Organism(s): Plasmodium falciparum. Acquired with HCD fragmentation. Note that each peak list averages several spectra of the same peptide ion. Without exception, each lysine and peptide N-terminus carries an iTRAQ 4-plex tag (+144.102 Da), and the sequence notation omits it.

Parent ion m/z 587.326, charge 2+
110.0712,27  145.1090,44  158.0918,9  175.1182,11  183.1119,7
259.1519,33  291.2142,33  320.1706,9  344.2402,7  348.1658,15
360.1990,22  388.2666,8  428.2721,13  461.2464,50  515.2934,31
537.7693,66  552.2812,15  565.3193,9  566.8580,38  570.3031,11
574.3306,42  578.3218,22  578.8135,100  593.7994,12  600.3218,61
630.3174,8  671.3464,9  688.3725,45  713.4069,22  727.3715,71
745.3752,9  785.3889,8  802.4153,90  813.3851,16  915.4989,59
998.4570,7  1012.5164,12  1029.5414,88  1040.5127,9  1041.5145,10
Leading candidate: NINNLTGAGR (0.99)
Mods: only the fixed ones; Elemental formula: C45[13C]3H84N17[15N]O16; Monoisotopic mass: 1172.6384 Da; Intensity explained: 55%
Annotation:
110.0712,27[unknown]  145.1090,44[whole tag]  158.0918,9[y1-NH3]  175.1182,11[y1]  183.1119,7[unknown]
259.1519,33[b1]  291.2142,33[unknown]  320.1706,9[unknown]  344.2402,7[a2]  348.1658,15[unknown]
360.1990,22[y4]  388.2666,8[unknown]  428.2721,13[unknown]  461.2464,50[y5]  515.2934,31[unknown]
537.7693,66[unknown]  552.2812,15[unknown]  565.3193,9[unknown]  566.8580,38[unknown]  570.3031,11[unknown]
574.3306,42[y6]  578.3218,22[prec-H2O^2+]  578.8135,100[prec-NH3^2+]  593.7994,12[unknown]  600.3218,61[b4]
630.3174,8[unknown]  671.3464,9[y7-NH3]  688.3725,45[y7]  713.4069,22[b5]  727.3715,71[unknown]
745.3752,9[unknown]  785.3889,8[y8-NH3]  802.4153,90[y8]  813.3851,16[unknown]  915.4989,59[y9]
998.4570,7[unknown]  1012.5164,12[unknown]  1029.5414,88[unknown]  1040.5127,9[unknown]  1041.5145,10[unknown]